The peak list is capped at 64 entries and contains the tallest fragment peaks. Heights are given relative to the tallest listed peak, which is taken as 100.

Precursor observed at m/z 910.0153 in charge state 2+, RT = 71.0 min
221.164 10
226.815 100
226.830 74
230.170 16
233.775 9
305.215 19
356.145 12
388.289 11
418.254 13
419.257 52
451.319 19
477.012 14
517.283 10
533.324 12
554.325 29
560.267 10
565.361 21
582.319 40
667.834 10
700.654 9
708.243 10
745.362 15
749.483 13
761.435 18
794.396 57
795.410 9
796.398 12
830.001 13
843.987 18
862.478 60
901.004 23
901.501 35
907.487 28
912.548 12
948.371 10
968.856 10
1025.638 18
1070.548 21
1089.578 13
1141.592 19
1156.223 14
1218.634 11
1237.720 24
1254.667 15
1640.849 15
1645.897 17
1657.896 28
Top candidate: [TMTpro]-NYPDIYALK[TMTpro]N
Posterior probability: 99%
Other candidates: none found
Modifications: a TMTpro tag on the N-terminus and a TMTpro tag on K9; Chemical formula: C72[13C]14H133N15[15N]4O23; Calculated mass: 1818.0173 Da; Backbone bonds with an ion: 8 of 9; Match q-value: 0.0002; Organism: Bdellovibrio bacteriovorus
What each peak is: [(565.361, "y2"), (749.483, "y4"), (912.548, "y5"), (1025.638, "y6"), (1237.720, "y8"), (419.257, "b1"), (582.319, "b2"), (794.396, "b4"), (907.487, "b5"), (1070.548, "b6"), (1141.592, "b7"), (1254.667, "b8"), (843.987, "b9²⁺"), (554.325, "a2"), (901.004, "precursor-H2O²⁺"), (901.501, "precursor-NH3²⁺"), (560.267, "int PDIYA"), (305.215, "whole tag")]

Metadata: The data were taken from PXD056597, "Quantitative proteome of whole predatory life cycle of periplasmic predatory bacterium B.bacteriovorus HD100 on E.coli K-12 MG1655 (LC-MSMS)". The biological material was derived from Bdellovibrio bacteriovorus HD100. Sample conditions: strain: HD100 and K-12 MG1655; material: cell pellet; genotype: wild type; medium: Ca/HEPES buffer. Enzyme used for proteolysis: trypsin. The instrument was Orbitrap Fusion Lumos.